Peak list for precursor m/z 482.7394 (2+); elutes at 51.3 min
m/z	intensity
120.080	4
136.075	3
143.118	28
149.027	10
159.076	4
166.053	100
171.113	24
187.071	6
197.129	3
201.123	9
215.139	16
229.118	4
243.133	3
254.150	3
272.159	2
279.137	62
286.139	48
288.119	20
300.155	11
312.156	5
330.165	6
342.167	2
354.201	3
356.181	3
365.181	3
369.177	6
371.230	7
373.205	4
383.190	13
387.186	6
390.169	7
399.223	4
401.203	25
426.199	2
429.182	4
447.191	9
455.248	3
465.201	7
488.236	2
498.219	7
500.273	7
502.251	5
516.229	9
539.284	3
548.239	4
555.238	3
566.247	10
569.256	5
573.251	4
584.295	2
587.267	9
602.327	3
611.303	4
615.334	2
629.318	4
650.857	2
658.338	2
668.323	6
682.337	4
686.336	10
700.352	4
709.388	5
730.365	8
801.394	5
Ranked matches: {"VADLTGELM(ox)": "99%"}
Formula: C40H69N9O16S
Theoretical neutral mass: 963.4583 Da
Mass error: +6.2 ppm
Explained intensity: 79%
Cleavages seen: 6 of 8
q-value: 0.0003
Protein: Translin-associated protein X (TSNAX, Q99598)
Position in protein: 191-199
Protein's organism: Homo sapiens
Matched peaks:
- 143.12: a2+
- 159.08: int. TG
- 166.05: y1+
- 171.11: b2+
- 187.07: int. AD
- 201.12: int. DL-CO
- 215.14: y2-CH4SO+
- 229.12: int. DL
- 243.13: int. EL
- 254.15: int. LTG-H2O
- 272.16: int. LTG
- 279.14: y2+
- 286.14: b3+
- 288.12: int. TGE
- 300.16: int. ADL
- 312.16: int. DLT-H2O
- 330.17: int. DLT
- 371.23: a4+
- 387.19: int. DLTG
- 390.17: y3-H2O+
- 399.22: b4+
- 401.20: y4-CH4SO+
- 447.19: y4-H2O+
- 465.20: y4+
- 500.27: b5+
- 502.25: y5-CH4SO+
- 539.28: b6-H2O+
- 548.24: y5-H2O+
- 566.25: y5+
- 615.33: y6-CH4SO+
- 658.34: a7+
- 668.32: b7-H2O+
- 686.34: b7+
- 730.37: y7-CH4SO+
- 801.39: y8-CH4SO+

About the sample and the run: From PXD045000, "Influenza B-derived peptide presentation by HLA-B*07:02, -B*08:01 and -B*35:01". The biological material was derived from Homo sapiens. Sample details: strain: C1R.B*35:01; material: B-lymphoblastoid cells; genotype: transfected with HLA-B*35:01; treatment: uninfected; extract: HLA class I peptides immunopurified with W6/32 antibody; fraction: pool 1. Proteolytic digestion was not part of the sample preparation. Mass spectrometer: Q Exactive.